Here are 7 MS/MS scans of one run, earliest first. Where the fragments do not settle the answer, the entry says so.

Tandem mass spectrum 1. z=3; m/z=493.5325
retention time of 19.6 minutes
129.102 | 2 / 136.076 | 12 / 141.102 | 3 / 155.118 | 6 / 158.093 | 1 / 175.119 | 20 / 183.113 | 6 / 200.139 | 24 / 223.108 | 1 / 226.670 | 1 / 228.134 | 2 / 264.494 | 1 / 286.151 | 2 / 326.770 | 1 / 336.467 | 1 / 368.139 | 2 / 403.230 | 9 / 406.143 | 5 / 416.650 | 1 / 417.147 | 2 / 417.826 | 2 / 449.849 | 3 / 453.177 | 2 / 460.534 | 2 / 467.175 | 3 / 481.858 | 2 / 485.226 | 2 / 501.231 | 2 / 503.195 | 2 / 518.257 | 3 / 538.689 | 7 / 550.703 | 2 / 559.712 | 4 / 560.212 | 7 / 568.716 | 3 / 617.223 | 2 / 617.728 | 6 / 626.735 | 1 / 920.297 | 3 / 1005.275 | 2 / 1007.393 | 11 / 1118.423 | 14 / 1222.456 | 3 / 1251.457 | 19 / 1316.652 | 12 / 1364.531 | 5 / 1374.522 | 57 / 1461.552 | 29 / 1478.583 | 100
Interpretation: NIDEHANEDVER with a calcium ion in place of two protons (+37.947 Da); the site is not settled, probability 0.90
Identified fragments: {"158.093": "y1-NH3", "175.119": "y1", "200.139": "a2", "228.134": "b2", "286.151": "y2-H2O", "403.230": "y3", "416.650": "b7(2+)", "417.826": "y10(3+)", "485.226": "y8(2+)", "501.231": "y4-NH3", "518.257": "y4", "538.689": "b9(2+)", "559.712": "y9-H2O(2+)", "560.212": "y9-NH3(2+)", "568.716": "y9(2+)", "617.223": "y10-H2O(2+)", "1118.423": "y9-H2O", "1251.457": "y10", "1364.531": "y11", "1478.583": "p"}

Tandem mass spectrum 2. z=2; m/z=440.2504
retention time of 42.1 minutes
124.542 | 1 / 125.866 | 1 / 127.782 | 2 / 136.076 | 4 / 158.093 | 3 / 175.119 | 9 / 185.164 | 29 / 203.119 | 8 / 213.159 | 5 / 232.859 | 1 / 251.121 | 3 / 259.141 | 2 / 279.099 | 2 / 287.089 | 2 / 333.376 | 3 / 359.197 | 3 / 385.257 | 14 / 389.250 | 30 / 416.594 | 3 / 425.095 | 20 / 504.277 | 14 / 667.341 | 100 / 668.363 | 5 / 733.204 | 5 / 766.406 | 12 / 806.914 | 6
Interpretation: LVYDITR, probability 0.99
Identified fragments: {"136.076": "Imm-Y", "158.093": "y1-NH3", "175.119": "y1", "185.164": "a2", "213.159": "b2", "259.141": "y2-NH3", "279.099": "int(YD)", "389.250": "y3", "504.277": "y4", "667.341": "y5", "766.406": "y6"}

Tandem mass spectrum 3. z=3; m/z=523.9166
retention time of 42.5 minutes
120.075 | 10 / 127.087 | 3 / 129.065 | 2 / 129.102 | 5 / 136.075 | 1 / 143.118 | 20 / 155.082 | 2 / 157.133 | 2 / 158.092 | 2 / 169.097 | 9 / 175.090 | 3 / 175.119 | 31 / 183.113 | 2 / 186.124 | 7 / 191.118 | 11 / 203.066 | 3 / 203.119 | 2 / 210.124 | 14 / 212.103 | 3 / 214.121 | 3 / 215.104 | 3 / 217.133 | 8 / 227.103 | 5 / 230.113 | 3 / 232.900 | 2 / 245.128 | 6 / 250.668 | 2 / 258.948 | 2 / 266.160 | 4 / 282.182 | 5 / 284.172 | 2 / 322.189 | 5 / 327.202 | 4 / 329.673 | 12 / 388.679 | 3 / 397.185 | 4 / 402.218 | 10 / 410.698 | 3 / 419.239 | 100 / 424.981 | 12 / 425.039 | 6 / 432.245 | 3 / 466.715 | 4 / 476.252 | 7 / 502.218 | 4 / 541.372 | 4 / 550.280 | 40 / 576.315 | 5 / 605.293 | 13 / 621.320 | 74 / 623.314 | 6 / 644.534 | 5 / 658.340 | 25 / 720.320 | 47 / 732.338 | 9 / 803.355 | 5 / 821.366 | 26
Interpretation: AFK[Methyl]DEDTQAMPFR, probability 0.60; AFKD[Methyl]EDTQAMPFR, probability 0.25
Localization is not certain.
Identified fragments for the leading candidate: {"158.092": "y1-NH3", "175.119": "y1", "191.118": "a2", "210.124": "y3(2+)", "217.133": "int(PF-CO)", "230.113": "b4-NH3(2+)", "245.128": "int(PF)", "322.189": "y2", "402.218": "y3-NH3", "419.239": "y3", "476.252": "b4", "502.218": "b9-NH3(2+)", "550.280": "y4", "605.293": "b5", "621.320": "y5", "720.320": "b6", "732.338": "y6-NH3", "803.355": "b7-H2O", "821.366": "b7"}

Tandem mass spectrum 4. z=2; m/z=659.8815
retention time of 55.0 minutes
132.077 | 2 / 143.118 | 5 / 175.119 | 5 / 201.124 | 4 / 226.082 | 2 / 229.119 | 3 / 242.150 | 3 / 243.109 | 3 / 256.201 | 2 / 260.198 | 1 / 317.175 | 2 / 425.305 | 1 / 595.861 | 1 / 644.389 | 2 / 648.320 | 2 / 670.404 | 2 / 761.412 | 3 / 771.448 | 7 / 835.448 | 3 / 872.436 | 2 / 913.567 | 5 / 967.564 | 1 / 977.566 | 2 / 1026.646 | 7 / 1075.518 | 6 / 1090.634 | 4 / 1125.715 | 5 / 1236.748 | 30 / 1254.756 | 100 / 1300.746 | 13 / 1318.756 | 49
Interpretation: EVLK[Methyl]TM[Oxidation]WLLR, probability 0.35
Identified fragments: {"175.119": "y1", "201.124": "a2", "229.119": "b2", "670.404": "y5-CH4SO", "771.448": "y6-CH4SO", "835.448": "y6", "913.567": "y7-CH4SO", "967.564": "b8-CH4SO", "977.566": "y7", "1026.646": "y8-CH4SO", "1090.634": "y8", "1125.715": "y9-CH4SO", "1318.756": "p"}

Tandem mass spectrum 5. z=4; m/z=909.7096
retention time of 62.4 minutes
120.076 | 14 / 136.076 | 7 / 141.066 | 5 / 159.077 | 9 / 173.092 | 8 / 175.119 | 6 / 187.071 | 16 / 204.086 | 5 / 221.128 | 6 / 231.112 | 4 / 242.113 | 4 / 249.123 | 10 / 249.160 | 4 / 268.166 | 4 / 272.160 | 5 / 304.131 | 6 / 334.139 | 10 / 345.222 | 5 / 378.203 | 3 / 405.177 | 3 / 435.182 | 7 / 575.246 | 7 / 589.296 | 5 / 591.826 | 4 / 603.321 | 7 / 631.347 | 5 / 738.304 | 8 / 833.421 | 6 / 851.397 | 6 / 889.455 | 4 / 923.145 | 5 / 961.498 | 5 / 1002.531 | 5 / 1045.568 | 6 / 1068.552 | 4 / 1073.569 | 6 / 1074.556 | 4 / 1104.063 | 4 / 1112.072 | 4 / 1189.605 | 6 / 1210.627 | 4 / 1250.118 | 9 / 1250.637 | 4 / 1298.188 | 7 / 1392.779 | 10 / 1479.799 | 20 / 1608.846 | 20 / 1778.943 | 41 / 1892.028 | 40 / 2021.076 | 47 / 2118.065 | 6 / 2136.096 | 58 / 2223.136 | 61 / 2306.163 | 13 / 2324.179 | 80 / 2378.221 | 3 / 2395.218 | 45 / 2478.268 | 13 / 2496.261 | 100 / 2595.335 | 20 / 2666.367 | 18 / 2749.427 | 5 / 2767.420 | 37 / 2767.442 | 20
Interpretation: GEFTGTYITAVTATSNEIKESPLH[Carbamidomethyl]GTQNTINKR, probability 0.15; GEFTGTYITAVTATSNEIKESPLHGTQNTINK[Carbamidomethyl]R, probability 0.10; GEFTGTYITAVTATSNEIK[Carbamidomethyl]ESPLHGTQNTINKR, probability 0.05
Localization is not certain.
Identified fragments for the leading candidate: {"136.076": "Imm-Y", "159.077": "a2", "173.092": "int(TA)", "175.119": "y1", "187.071": "b2", "221.128": "int(FT-CO)", "231.112": "int(FT-H2O)", "249.123": "int(FT)", "272.160": "int(TAV)", "334.139": "b3", "378.203": "int(TYI)", "435.182": "b4", "575.246": "b6-H2O", "738.304": "b7-H2O", "851.397": "b8-H2O", "889.455": "y24(3+)", "923.145": "y25(3+)", "1002.531": "y17-H2O(2+)", "1068.552": "y18(2+)", "1112.072": "y19(2+)", "1189.605": "y21-NH3(2+)", "1298.188": "y23(2+)", "2118.065": "y18-H2O", "2136.096": "y18", "2223.136": "y19", "2306.163": "y20-H2O", "2324.179": "y20", "2378.221": "y21-NH3", "2395.218": "y21", "2478.268": "y22-H2O", "2496.261": "y22", "2595.335": "y23", "2666.367": "y24", "2749.427": "y25-H2O", "2767.442": "y25"}

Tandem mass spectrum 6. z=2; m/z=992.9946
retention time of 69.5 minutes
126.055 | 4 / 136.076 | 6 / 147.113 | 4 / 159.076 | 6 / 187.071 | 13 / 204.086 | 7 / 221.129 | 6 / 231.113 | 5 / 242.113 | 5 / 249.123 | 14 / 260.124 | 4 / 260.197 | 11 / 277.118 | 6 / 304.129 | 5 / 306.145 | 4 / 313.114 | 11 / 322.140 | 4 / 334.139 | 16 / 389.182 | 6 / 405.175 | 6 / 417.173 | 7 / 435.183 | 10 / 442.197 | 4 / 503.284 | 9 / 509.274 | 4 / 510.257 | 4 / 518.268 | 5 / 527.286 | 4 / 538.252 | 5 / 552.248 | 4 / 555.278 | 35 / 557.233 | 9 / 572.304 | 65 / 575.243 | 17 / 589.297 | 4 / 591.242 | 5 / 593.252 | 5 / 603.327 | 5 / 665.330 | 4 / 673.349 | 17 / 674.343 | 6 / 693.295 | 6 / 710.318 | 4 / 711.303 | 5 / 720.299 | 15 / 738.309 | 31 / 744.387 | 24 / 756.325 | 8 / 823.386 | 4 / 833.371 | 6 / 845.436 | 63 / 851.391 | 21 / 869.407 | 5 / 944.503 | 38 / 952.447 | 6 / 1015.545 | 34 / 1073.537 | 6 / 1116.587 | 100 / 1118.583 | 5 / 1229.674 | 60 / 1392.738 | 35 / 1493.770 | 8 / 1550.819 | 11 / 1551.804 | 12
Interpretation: GEFTGTYITAVTATS[Dehydrated]NEIK, probability 0.85
Identified fragments: {"136.076": "Imm-Y", "147.113": "y1", "159.076": "a2", "187.071": "b2", "221.129": "int(FT-CO)", "231.113": "int(FT-H2O)", "242.113": "int(ATS[Dehydrated])", "249.123": "int(FT)", "260.124": "int(TGT)", "260.197": "y2", "277.118": "int(EF)", "304.129": "int(GTY-H2O)", "306.145": "a3", "313.114": "int(S[Dehydrated]NE)", "322.140": "int(GTY)", "334.139": "b3", "417.173": "b4-H2O", "435.183": "b4", "503.284": "y4", "555.278": "y5-NH3", "572.304": "y5", "575.243": "b6-H2O", "593.252": "b6", "673.349": "y6", "738.309": "b7-H2O", "744.387": "y7", "756.325": "b7", "845.436": "y8", "851.391": "b8-H2O", "869.407": "b8", "944.503": "y9", "952.447": "b9-H2O", "1015.545": "y10", "1116.587": "y11", "1229.674": "y12", "1392.738": "y13", "1493.770": "y14", "1550.819": "y15"}

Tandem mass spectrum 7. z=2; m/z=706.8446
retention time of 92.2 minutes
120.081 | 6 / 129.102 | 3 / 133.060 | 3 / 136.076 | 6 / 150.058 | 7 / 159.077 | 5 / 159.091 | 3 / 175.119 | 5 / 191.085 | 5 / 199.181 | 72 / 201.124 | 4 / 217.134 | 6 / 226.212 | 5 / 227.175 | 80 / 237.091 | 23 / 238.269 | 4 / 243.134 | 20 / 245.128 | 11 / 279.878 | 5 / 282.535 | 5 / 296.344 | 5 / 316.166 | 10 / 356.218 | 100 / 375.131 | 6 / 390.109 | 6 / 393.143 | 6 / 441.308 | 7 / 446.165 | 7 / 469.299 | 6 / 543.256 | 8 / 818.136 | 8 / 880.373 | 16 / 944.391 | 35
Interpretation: ILELPFASGTM[Oxidation]SM, probability 0.65
Identified fragments: {"120.081": "Imm-F", "150.058": "y1", "159.077": "int(AS)", "199.181": "a2", "217.134": "int(PF-CO)", "227.175": "b2", "237.091": "y2", "243.134": "int(LE)", "245.128": "int(PF)", "316.166": "int(PFA)", "356.218": "b3", "393.143": "int(SGTM[Oxidation])", "441.308": "a4", "469.299": "b4", "944.391": "y9"}

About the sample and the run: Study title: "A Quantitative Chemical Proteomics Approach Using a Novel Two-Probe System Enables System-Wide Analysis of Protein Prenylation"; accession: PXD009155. Organisms in this study: Homo sapiens and Mus musculus. The sample was digested using trypsin. What were the spectra measured on? Q Exactive.